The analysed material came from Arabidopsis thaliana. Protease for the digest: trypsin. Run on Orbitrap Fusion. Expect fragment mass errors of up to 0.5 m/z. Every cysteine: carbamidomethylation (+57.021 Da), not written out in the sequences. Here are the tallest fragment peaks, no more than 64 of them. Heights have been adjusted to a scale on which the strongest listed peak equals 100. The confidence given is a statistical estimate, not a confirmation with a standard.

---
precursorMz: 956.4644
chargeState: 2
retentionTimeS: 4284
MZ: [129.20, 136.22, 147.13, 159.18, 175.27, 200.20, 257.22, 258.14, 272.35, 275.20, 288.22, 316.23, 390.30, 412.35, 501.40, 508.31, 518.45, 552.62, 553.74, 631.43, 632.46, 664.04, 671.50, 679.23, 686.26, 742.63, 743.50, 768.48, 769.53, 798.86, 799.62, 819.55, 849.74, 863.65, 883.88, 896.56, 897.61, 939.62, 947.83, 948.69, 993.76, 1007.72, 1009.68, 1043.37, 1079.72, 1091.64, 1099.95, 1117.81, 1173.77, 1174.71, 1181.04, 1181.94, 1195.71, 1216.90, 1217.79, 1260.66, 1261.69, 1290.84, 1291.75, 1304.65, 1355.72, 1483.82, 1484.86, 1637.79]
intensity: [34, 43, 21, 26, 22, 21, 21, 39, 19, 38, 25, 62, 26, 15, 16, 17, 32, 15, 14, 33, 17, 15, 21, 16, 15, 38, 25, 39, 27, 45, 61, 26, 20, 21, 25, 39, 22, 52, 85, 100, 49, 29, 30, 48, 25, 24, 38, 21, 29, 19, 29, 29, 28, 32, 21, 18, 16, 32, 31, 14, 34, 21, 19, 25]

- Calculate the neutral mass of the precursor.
  (m/z − 1.00728) × 2 = 1910.914 Da.

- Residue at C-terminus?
  Lysine, K.

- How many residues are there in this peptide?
  Length: 15 residues.

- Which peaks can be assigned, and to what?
  y1 at 147.13, y2 at 275.20, y3 at 390.30, y4 at 518.45, y5 at 631.43, y6 at 768.48, y7 at 896.56, y8 at 1009.68, y9 at 1195.71, y10 at 1355.72, y12 at 1483.82, y12^2 at 742.63, y13^2 at 798.86, y14^2 at 863.65, b2 at 316.23, b13 at 1637.79, b13^2 at 819.55, y1-H2O at 129.20, y2-H2O at 257.22, y4-NH3 at 501.40, a2 at 288.22, parent-H2O^2 at 947.83, y5 13C at 632.46, y7 13C at 897.61, y12 13C at 1484.86

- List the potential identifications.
  WELGACWIQHLQDQK
Probability: 99%

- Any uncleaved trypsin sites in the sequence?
  Missed cleavages: none.

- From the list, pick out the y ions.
  y1, y2, y3, y4, y5, y6, y7, y8, y9, y10, y12, y13 and y14.

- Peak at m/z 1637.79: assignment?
  What appears at m/z 1637.79 is b13, namely the first 13 residues (WELGACWIQHLQD), charge 1+.

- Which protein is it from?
  Protein REDUCED CHLOROPLAST COVERAGE 1 (REC1, F4HS99), residues 552 to 566; number of other genes with the same peptide: 4.